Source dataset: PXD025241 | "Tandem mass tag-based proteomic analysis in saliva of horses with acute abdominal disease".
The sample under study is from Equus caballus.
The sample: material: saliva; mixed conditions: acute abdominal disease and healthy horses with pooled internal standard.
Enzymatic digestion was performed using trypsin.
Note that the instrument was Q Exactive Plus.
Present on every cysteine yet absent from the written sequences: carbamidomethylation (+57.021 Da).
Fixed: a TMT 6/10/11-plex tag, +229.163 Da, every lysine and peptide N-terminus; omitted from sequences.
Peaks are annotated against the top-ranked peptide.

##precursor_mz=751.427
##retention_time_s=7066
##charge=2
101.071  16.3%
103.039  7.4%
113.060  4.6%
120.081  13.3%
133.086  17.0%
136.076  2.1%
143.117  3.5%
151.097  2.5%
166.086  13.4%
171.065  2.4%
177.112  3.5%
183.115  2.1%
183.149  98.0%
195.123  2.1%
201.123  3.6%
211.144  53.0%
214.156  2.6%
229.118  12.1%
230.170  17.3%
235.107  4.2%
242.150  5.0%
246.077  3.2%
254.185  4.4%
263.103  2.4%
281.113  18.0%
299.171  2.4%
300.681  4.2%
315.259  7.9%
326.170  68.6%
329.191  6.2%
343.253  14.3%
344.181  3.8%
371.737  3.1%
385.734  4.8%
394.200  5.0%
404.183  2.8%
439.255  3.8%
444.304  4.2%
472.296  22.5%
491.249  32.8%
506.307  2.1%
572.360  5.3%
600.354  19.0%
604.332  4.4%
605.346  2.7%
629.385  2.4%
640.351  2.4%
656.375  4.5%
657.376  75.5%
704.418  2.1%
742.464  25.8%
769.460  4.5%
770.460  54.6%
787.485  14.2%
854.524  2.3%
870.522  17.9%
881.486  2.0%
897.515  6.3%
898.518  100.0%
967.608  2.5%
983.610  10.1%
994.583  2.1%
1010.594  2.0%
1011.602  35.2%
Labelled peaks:
* 166.086 = y1
* 281.113 = y2
* 394.200 = y3
* 491.249 = y4
* 604.332 = y5
* 343.253 = b1
* 472.296 = b2
* 600.354 = b3
* 657.376 = b4
* 770.460 = b5
* 898.518 = b6
* 1011.602 = b7
* 263.103 = y2-18
* 640.351 = b4-17
* 881.486 = b6-17
* 994.583 = b7-17
* 315.259 = a1
* 444.304 = a2
* 572.360 = a3
* 629.385 = a4
* 742.464 = a5
* 870.522 = a6
* 983.610 = a7
* 183.149 = internal LP-28
* 201.123 = internal LD-28
* 211.144 = internal LP
* 214.156 = internal IQ-28
* 229.118 = internal LD
* 242.150 = internal IQ
* 299.171 = internal QGI
* 326.170 = internal PLD
* 439.255 = internal LPLD
* 101.071 = Imm-Q
* 120.081 = Imm-F
* 230.170 = tag ion
Best candidate: LEQGIQLPLDF
How sure: 0.99
Competing matches: -
PTMs: only the fixed ones | Theoretical neutral mass: 1500.8391 Da | Cleavages seen: 10 of 10 | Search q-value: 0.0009 | Taxon: Equus caballus